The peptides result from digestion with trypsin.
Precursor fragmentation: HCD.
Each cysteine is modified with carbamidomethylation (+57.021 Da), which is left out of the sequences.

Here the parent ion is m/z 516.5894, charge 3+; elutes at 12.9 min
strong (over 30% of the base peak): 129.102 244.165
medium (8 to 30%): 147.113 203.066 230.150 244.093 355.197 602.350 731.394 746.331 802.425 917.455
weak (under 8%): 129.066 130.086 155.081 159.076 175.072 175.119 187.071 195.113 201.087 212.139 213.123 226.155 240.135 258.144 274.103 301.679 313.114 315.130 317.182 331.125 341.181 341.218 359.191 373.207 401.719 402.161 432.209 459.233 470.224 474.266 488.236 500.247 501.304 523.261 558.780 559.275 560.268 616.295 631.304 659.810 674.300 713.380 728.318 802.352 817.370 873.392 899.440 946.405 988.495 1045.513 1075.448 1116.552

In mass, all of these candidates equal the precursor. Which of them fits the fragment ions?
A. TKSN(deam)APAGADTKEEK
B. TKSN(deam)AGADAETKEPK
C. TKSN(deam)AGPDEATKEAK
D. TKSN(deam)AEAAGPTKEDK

Answer: B (TKSN(deam)AGADAETKEPK).

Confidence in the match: firm
Assignments:
y1	147.113
y2	244.165
y3	373.207
y4	501.304
y5	602.350
y5++	301.679
y6	731.394
y7	802.425
y7++	401.719
y8	917.455
y8++	459.233
y9	988.495
y10	1045.513
y10++	523.261
y11	1116.552
y11++	558.780
y12++	616.295
y13++	659.810
b2	230.150
b3	317.182
b4	432.209
b6	560.268
b7	631.304
b8	746.331
b9	817.370
b10	946.405
y1-H2O	129.102
y1-NH3	130.086
y2-H2O	226.155
y3-H2O	355.197
y6-H2O	713.380
y8-H2O	899.440
b2-H2O	212.139
b2-NH3	213.123
b8-H2O	728.318
internal AG	129.066
internal N(deam)A-CO	159.076
internal SN(deam)-CO	175.072
internal N(deam)A	187.071
internal AE	201.087
internal SN(deam)	203.066
internal KE-H2O	240.135
internal N(deam)AG	244.093
internal KE	258.144
internal SN(deam)A	274.103
internal N(deam)AGA	315.130
internal SN(deam)AG	331.125
internal ETK-H2O	341.181
internal ETK	359.191
internal ETKE	488.236